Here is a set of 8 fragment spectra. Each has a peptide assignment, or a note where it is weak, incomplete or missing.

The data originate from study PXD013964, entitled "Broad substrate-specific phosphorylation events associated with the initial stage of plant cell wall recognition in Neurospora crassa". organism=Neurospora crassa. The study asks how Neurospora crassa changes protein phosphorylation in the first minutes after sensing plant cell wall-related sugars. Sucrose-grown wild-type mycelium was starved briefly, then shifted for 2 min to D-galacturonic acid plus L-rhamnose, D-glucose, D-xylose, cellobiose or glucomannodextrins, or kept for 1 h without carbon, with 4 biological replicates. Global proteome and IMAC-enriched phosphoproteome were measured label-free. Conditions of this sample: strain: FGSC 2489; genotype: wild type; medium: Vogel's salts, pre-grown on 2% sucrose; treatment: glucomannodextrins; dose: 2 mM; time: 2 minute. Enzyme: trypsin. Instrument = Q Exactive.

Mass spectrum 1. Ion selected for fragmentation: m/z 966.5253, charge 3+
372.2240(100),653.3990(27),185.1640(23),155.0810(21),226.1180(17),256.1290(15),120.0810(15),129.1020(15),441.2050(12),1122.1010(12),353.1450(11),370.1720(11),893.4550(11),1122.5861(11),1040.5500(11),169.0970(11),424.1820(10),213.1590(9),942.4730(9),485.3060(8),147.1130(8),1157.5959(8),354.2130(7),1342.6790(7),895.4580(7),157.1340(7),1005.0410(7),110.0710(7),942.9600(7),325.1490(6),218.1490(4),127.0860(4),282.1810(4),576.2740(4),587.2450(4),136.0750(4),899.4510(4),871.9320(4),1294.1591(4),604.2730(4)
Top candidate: LVPGTNAYAAQVRPTVNNSAAFPALPGAK selected as M+2 - 0.70; LVPGTN(+0.98)AYAAQVRPTVNNSAAFPALPGAK selected as M+1 - 0.20
Either deamidation, or the instrument picked a heavier isotope.
Annotated peaks (best match):
372.2240(100) (y4),653.3990(27) (y7),185.1640(23) (a2),155.0810(21) (internal-PG),226.1180(17) (internal-PGA),256.1290(15) (internal-PGT),120.0810(15) (imm F),129.1020(15) (y1-H2O),441.2050(12) (internal-PGTNA),1122.1010(12) (b22++),353.1450(11) (unassigned),370.1720(11) (internal-PGTN),893.4550(11) (unassigned),1122.5861(11) (unassigned),1040.5500(11) (y21++),169.0970(11) (internal-PA),424.1820(10) (unassigned),213.1590(9) (b2),942.4730(9) (unassigned),485.3060(8) (y5),147.1130(8) (y1),1157.5959(8) (y23++),354.2130(7) (y4-H2O),1342.6790(7) (unassigned),895.4580(7) (unassigned),157.1340(7) (unassigned),1005.0410(7) (y20++),110.0710(7) (unassigned),942.9600(7) (unassigned),325.1490(6) (unassigned),218.1490(4) (y2),127.0860(4) (internal-PG-CO),282.1810(4) (internal-PAL),576.2740(4) (unassigned),587.2450(4) (unassigned),136.0750(4) (imm Y),899.4510(4) (unassigned),871.9320(4) (unassigned),1294.1591(4) (unassigned),604.2730(4) (internal-PGTNAY)

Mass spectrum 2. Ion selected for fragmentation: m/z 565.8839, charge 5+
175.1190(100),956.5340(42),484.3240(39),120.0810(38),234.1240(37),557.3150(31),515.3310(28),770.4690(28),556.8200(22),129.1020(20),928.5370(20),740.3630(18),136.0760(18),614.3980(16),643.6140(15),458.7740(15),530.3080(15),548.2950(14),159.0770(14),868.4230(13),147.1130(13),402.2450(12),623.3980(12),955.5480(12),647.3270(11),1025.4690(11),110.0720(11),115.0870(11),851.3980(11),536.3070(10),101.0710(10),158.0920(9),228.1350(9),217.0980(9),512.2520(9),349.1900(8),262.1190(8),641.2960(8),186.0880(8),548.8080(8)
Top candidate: AADVC(+57.02)KPNPHQQHNDTDAPLVLNLR selected as M+2 - 0.25; AADVC(+57.02)KPNPHQQHN(+0.98)DTDAPLVLNLR selected as M+1 - 0.15; AADVC(+57.02)KPN(+0.98)PHQQHNDTDAPLVLNLR selected as M+1 - 0.10
Either deamidation, or the instrument picked a heavier isotope.
Annotated peaks (best match):
175.1190(100) (y1),956.5340(42) (unassigned),484.3240(39) (unassigned),120.0810(38) (unassigned),234.1240(37) (unassigned),557.3150(31) (unassigned),515.3310(28) (y4),770.4690(28) (unassigned),556.8200(22) (unassigned),129.1020(20) (unassigned),928.5370(20) (unassigned),740.3630(18) (unassigned),136.0760(18) (unassigned),614.3980(16) (y5),643.6140(15) (b17+++),458.7740(15) (unassigned),530.3080(15) (unassigned),548.2950(14) (unassigned),159.0770(14) (unassigned),868.4230(13) (unassigned),147.1130(13) (unassigned),402.2450(12) (y3),623.3980(12) (unassigned),955.5480(12) (unassigned),647.3270(11) (unassigned),1025.4690(11) (unassigned),110.0720(11) (imm H),115.0870(11) (a2),851.3980(11) (unassigned),536.3070(10) (unassigned),101.0710(10) (imm Q),158.0920(9) (y1-NH3),228.1350(9) (unassigned),217.0980(9) (unassigned),512.2520(9) (unassigned),349.1900(8) (unassigned),262.1190(8) (unassigned),641.2960(8) (unassigned),186.0880(8) (unassigned),548.8080(8) (unassigned)

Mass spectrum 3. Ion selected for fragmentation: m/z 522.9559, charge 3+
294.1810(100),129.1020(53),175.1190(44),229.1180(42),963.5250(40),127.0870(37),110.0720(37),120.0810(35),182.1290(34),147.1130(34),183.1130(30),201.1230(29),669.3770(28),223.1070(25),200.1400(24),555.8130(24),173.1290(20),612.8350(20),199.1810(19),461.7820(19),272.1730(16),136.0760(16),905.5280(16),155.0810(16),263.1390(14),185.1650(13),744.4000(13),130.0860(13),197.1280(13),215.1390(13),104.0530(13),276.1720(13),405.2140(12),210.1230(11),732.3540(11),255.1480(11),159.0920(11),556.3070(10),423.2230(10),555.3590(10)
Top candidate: GPPITHPSAGISYLR selected as M+1 - 0.35
Annotated peaks:
294.1810(100) (unassigned),129.1020(53) (unassigned),175.1190(44) (y1),229.1180(42) (unassigned),963.5250(40) (y9),127.0870(37) (a2),110.0720(37) (imm H),120.0810(35) (unassigned),182.1290(34) (unassigned),147.1130(34) (unassigned),183.1130(30) (unassigned),201.1230(29) (unassigned),669.3770(28) (unassigned),223.1070(25) (unassigned),200.1400(24) (unassigned),555.8130(24) (unassigned),173.1290(20) (unassigned),612.8350(20) (unassigned),199.1810(19) (unassigned),461.7820(19) (unassigned),272.1730(16) (unassigned),136.0760(16) (imm Y),905.5280(16) (unassigned),155.0810(16) (b2),263.1390(14) (unassigned),185.1650(13) (unassigned),744.4000(13) (unassigned),130.0860(13) (unassigned),197.1280(13) (unassigned),215.1390(13) (unassigned),104.0530(13) (unassigned),276.1720(13) (unassigned),405.2140(12) (unassigned),210.1230(11) (unassigned),732.3540(11) (unassigned),255.1480(11) (unassigned),159.0920(11) (unassigned),556.3070(10) (unassigned),423.2230(10) (unassigned),555.3590(10) (unassigned)

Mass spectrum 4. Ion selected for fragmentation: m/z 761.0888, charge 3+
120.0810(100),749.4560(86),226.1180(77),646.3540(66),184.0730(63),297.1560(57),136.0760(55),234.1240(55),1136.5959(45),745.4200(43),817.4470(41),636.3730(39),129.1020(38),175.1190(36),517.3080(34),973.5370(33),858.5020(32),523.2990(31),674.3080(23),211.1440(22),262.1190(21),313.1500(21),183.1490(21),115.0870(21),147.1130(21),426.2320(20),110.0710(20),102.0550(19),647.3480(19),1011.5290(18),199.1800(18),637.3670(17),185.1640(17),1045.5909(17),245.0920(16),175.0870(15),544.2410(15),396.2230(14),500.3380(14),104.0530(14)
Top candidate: LPSGAPIIPQAVYDLVESALAR selected as M+1 - 0.98
Annotated peaks:
120.0810(100) (unassigned),749.4560(86) (b8),226.1180(77) (internal-PQ),646.3540(66) (y6),184.0730(63) (unassigned),297.1560(57) (internal-PQA),136.0760(55) (imm Y),234.1240(55) (unassigned),1136.5959(45) (y10),745.4200(43) (y7),817.4470(41) (unassigned),636.3730(39) (b7),129.1020(38) (unassigned),175.1190(36) (y1),517.3080(34) (y5),973.5370(33) (y9),858.5020(32) (y8),523.2990(31) (unassigned),674.3080(23) (unassigned),211.1440(22) (b2),262.1190(21) (unassigned),313.1500(21) (internal-PSGA),183.1490(21) (a2),115.0870(21) (unassigned),147.1130(21) (unassigned),426.2320(20) (b5),110.0710(20) (unassigned),102.0550(19) (imm E),647.3480(19) (unassigned),1011.5290(18) (unassigned),199.1800(18) (unassigned),637.3670(17) (unassigned),185.1640(17) (unassigned),1045.5909(17) (b11),245.0920(16) (unassigned),175.0870(15) (unassigned),544.2410(15) (unassigned),396.2230(14) (internal-PQAV),500.3380(14) (unassigned),104.0530(14) (unassigned)

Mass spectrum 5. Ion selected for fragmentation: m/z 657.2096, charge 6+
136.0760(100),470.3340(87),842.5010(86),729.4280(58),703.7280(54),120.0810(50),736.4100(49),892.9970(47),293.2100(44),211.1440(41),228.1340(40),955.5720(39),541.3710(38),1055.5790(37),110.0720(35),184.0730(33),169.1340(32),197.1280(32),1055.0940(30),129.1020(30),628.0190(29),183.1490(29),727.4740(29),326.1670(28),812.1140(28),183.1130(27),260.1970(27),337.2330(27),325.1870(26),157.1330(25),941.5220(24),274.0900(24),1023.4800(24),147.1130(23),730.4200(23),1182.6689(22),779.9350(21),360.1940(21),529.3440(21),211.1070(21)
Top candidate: LNPSRPLIPGHPPASHLPLNPVEYLTVAIDSVAPLIK selected as M+2 - 0.70; LNPSRPLIPGHPPASHLPLN(+0.98)PVEYLTVAIDSVAPLIK selected as M+1 - 0.20
Either deamidation, or the instrument picked a heavier isotope.
Annotated peaks (best match):
136.0760(100) (imm Y),470.3340(87) (y4),842.5010(86) (y8),729.4280(58) (unassigned),703.7280(54) (b20+++),120.0810(50) (unassigned),736.4100(49) (unassigned),892.9970(47) (b17++),293.2100(44) (unassigned),211.1440(41) (internal-PL),228.1340(40) (b2),955.5720(39) (y9),541.3710(38) (y5),1055.5790(37) (unassigned),110.0720(35) (imm H),184.0730(33) (unassigned),169.1340(32) (internal-PV-CO),197.1280(32) (internal-PV),1055.0940(30) (b20++),129.1020(30) (y1-H2O),628.0190(29) (b18+++),183.1490(29) (internal-PL-CO),727.4740(29) (y7),326.1670(28) (unassigned),812.1140(28) (b23+++),183.1130(27) (unassigned),260.1970(27) (y2),337.2330(27) (unassigned),325.1870(26) (b3),157.1330(25) (unassigned),941.5220(24) (b18++),274.0900(24) (unassigned),1023.4800(24) (unassigned),147.1130(23) (y1),730.4200(23) (unassigned),1182.6689(22) (b11),779.9350(21) (unassigned),360.1940(21) (unassigned),529.3440(21) (unassigned),211.1070(21) (b2-NH3)

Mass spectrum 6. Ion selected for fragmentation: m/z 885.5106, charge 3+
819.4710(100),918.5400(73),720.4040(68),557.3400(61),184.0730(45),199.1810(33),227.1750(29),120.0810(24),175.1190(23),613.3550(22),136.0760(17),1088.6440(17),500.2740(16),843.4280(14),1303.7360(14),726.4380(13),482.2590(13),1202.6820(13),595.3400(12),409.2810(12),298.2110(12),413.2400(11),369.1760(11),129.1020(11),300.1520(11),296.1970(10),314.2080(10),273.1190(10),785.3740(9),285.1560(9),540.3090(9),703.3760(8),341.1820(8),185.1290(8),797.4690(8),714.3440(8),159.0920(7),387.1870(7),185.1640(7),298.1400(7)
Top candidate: LLADSILLALDNVTNGLVVYPSVVR - 0.99
Annotated peaks:
819.4710(100) (y7),918.5400(73) (y8),720.4040(68) (y6),557.3400(61) (y5),184.0730(45) (unassigned),199.1810(33) (a2),227.1750(29) (b2),120.0810(24) (unassigned),175.1190(23) (y1),613.3550(22) (b6),136.0760(17) (imm Y),1088.6440(17) (y10),500.2740(16) (b5),843.4280(14) (unassigned),1303.7360(14) (y12),726.4380(13) (b7),482.2590(13) (b5-H2O),1202.6820(13) (y11),595.3400(12) (b6-H2O),409.2810(12) (unassigned),298.2110(12) (b3),413.2400(11) (b4),369.1760(11) (unassigned),129.1020(11) (unassigned),300.1520(11) (unassigned),296.1970(10) (internal-SIL-H2O),314.2080(10) (internal-SIL),273.1190(10) (internal-TNG),785.3740(9) (unassigned),285.1560(9) (internal-NGL),540.3090(9) (y5-NH3),703.3760(8) (y6-NH3),341.1820(8) (unassigned),185.1290(8) (internal-LA),797.4690(8) (unassigned),714.3440(8) (unassigned),159.0920(7) (unassigned),387.1870(7) (internal-LADS),185.1640(7) (unassigned),298.1400(7) (unassigned)

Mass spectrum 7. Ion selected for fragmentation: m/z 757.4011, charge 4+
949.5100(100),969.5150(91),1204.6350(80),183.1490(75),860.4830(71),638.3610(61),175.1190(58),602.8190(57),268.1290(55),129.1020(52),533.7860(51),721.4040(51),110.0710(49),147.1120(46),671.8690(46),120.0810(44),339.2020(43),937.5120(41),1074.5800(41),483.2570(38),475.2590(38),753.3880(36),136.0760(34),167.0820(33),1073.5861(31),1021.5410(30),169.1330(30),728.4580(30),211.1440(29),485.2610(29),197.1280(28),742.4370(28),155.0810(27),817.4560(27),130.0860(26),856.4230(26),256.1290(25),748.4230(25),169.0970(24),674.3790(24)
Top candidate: KLGHSEFGLPIQSAAPSTPGTPVDSTFKR selected as M+1 - 0.90
Annotated peaks:
949.5100(100) (y8),969.5150(91) (b9),1204.6350(80) (y11),183.1490(75) (internal-LP-CO),860.4830(71) (unassigned),638.3610(61) (y5),175.1190(58) (y1),602.8190(57) (y11++),268.1290(55) (unassigned),129.1020(52) (unassigned),533.7860(51) (b10++),721.4040(51) (unassigned),110.0710(49) (imm H),147.1120(46) (unassigned),671.8690(46) (unassigned),120.0810(44) (imm F),339.2020(43) (internal-PIQ),937.5120(41) (unassigned),1074.5800(41) (unassigned),483.2570(38) (unassigned),475.2590(38) (y8++),753.3880(36) (y6),136.0760(34) (unassigned),167.0820(33) (unassigned),1073.5861(31) (unassigned),1021.5410(30) (unassigned),169.1330(30) (internal-PV-CO),728.4580(30) (unassigned),211.1440(29) (internal-LP),485.2610(29) (b9++),197.1280(28) (internal-PV),742.4370(28) (unassigned),155.0810(27) (internal-PG),817.4560(27) (unassigned),130.0860(26) (unassigned),856.4230(26) (b8),256.1290(25) (internal-APS),748.4230(25) (unassigned),169.0970(24) (internal-AP),674.3790(24) (unassigned)

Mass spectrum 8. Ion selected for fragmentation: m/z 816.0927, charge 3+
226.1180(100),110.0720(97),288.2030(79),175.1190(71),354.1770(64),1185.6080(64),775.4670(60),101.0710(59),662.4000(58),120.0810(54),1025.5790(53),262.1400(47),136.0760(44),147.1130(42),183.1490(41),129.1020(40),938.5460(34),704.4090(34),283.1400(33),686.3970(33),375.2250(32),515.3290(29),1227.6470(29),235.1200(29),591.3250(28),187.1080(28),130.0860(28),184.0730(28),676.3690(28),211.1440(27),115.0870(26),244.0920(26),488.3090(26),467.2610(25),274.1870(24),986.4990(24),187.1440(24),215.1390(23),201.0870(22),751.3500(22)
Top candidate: HPALATIAEDQLC(+57.02)SYLFQLVR selected as M+1 - 0.98
Annotated peaks:
226.1180(100) (unassigned),110.0720(97) (imm H),288.2030(79) (unassigned),175.1190(71) (y1),354.1770(64) (unassigned),1185.6080(64) (y9),775.4670(60) (unassigned),101.0710(59) (imm Q),662.4000(58) (y5),120.0810(54) (imm F),1025.5790(53) (y8),262.1400(47) (unassigned),136.0760(44) (imm Y),147.1130(42) (unassigned),183.1490(41) (unassigned),129.1020(40) (unassigned),938.5460(34) (y7),704.4090(34) (b7),283.1400(33) (unassigned),686.3970(33) (b7-H2O),375.2250(32) (unassigned),515.3290(29) (y4),1227.6470(29) (unassigned),235.1200(29) (b2),591.3250(28) (b6),187.1080(28) (unassigned),130.0860(28) (unassigned),184.0730(28) (unassigned),676.3690(28) (unassigned),211.1440(27) (unassigned),115.0870(26) (unassigned),244.0920(26) (internal-DQ),488.3090(26) (unassigned),467.2610(25) (unassigned),274.1870(24) (y2),986.4990(24) (unassigned),187.1440(24) (internal-TI-CO),215.1390(23) (internal-TI),201.0870(22) (internal-AE),751.3500(22) (unassigned)